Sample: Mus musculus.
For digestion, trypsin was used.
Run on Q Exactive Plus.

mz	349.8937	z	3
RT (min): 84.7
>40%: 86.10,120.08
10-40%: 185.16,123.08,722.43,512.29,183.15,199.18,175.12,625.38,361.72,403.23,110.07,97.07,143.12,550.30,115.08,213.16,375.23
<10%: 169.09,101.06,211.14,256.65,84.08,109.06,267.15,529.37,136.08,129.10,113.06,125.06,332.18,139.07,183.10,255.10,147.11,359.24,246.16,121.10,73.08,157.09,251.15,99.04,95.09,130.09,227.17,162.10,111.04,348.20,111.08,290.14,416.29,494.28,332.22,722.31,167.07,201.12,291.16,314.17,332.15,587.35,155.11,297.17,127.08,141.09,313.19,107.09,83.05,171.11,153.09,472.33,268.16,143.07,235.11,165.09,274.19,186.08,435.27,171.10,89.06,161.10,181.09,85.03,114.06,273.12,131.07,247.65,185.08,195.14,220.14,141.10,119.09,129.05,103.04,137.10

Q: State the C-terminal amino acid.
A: Arginine (R)

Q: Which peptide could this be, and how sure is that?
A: {"VLIPLHTVR": 0.99}

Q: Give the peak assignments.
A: 175.12 y1, 274.19 y2, 375.23 y3, 512.29 y4, 256.65 y4^2, 625.38 y5, 313.19 y5^2, 722.43 y6, 361.72 y6^2, 213.16 b2, 494.28 y4-18, 247.65 y4-18^2, 185.16 a2, 183.15 internal IP-28, 199.18 internal LI-28, 201.12 internal TV, 211.14 internal IP, 227.17 internal LI, 251.15 internal LH, 348.20 internal PLH, 86.10 imm L/I, 110.07 imm H